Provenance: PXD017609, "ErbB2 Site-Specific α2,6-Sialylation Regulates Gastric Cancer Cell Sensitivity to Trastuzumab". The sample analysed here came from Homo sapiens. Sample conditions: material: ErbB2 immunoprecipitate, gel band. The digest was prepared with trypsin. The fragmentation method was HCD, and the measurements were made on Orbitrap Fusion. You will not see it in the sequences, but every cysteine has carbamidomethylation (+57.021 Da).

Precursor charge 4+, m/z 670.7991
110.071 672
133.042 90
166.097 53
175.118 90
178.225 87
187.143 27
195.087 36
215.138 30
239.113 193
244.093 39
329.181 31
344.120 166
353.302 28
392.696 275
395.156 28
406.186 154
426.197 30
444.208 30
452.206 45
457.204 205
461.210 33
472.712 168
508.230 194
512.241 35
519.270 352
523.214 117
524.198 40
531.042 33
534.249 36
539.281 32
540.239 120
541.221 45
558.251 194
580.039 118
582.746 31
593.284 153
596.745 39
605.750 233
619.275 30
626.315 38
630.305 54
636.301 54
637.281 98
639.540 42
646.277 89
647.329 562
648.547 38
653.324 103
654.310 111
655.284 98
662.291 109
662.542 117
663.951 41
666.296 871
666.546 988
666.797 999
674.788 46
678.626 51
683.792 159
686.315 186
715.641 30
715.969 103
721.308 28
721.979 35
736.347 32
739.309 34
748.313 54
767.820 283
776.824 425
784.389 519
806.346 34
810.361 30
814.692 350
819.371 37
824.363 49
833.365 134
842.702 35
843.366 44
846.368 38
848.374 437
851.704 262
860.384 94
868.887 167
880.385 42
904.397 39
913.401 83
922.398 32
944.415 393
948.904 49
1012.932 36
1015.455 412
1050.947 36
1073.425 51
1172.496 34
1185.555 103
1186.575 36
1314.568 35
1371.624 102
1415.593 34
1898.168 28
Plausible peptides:
  HTANRPEDECVGEGLACHQLCAR	99%
Share of listed intensity explained: 75% | Cleavages seen: 16 of 22 | Taxon: Homo sapiens | Specificity: one end was not made by the enzyme
Fragment ions: 110.071 = imm. H, 133.042 = imm. C(cam), 175.118 = y(1), 239.113 = b(2), 244.093 = internal GEG, 392.696 = y(6)(2+), 406.186 = y(3), 452.206 = b(8)-H2O(2+), 461.210 = b(8)(2+), 472.712 = y(7)(2+), 508.230 = y(8)(2+), 519.270 = y(4), 593.284 = y(10)(2+), 596.745 = b(10)-H2O(2+), 605.750 = b(10)(2+), 630.305 = y(5)-NH3, 646.277 = b(11)-H2O(2+), 647.329 = y(5), 655.284 = b(11)(2+), 666.296 = prec-H2O(4+), 666.546 = prec-NH3(4+), 666.797 = prec-NH3(4+) iso1, 674.788 = b(12)-H2O(2+), 678.626 = b(18)(3+), 683.792 = b(12)(2+), 686.315 = y(12)(2+), 721.308 = b(19)(3+), 739.309 = b(13)-H2O(2+), 748.313 = b(13)(2+), 767.820 = b(14)-H2O(2+), 776.824 = b(14)(2+), 784.389 = y(6), 814.692 = y(21)(3+), 824.363 = b(15)-H2O(2+), 833.365 = b(15)(2+), 848.374 = y(22)(3+), 868.887 = b(16)(2+), 880.385 = y(15)(2+), 904.397 = b(8)-NH3, 944.415 = y(7), 948.904 = b(17)(2+), 1015.455 = y(8), 1050.947 = y(18)(2+), 1185.555 = y(10), 1371.624 = y(12)